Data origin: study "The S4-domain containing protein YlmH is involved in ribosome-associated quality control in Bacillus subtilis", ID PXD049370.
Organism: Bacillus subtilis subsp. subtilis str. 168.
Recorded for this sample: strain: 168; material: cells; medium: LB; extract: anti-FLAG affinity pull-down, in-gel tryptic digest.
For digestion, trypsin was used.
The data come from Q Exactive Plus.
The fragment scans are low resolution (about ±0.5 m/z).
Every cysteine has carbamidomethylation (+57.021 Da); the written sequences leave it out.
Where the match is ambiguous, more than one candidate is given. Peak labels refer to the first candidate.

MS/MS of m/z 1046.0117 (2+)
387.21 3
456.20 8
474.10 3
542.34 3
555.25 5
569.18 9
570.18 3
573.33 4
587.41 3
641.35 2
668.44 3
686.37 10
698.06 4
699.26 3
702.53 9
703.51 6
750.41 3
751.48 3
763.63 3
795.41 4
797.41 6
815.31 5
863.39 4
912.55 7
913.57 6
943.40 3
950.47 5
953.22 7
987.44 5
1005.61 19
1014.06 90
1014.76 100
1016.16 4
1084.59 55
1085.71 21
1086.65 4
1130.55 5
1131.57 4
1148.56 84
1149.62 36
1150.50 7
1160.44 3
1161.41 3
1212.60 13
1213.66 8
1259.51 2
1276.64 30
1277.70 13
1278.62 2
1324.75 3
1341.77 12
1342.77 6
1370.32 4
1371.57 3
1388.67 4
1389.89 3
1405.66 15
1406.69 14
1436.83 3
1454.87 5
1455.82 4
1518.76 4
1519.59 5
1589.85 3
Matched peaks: y6 (750.41) | y7 (863.39) | y8 (950.47) | y10 (1148.56) | y11 (1276.64) | y12 (1405.66) | y13 (1518.76) | y14 (1589.85) | y14++ (795.41) | b5 (573.33) | b6 (686.37) | b7 (815.31) | b8 (943.40) | b12 (1341.77) | y10-H2O (1130.55) | y12-NH3 (1388.67) | b5-H2O (555.25) | b6-H2O (668.44) | b7-H2O (797.41) | b12-NH3 (1324.75) | y10 iso1 (1149.62) | y11 iso1 (1277.70) | b12 iso1 (1342.77) | y12 iso1 (1406.69) | y13 iso1 (1519.59)
Peptide call: VSWEAIEKPTSLNQGM(+15.99)ER (firm, 99%)
Theoretical neutral mass: 2090.0103 Da | Mass error: -0.7 ppm | Bonds covered: 8 of 17 | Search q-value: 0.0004 | Organism: Bacillus subtilis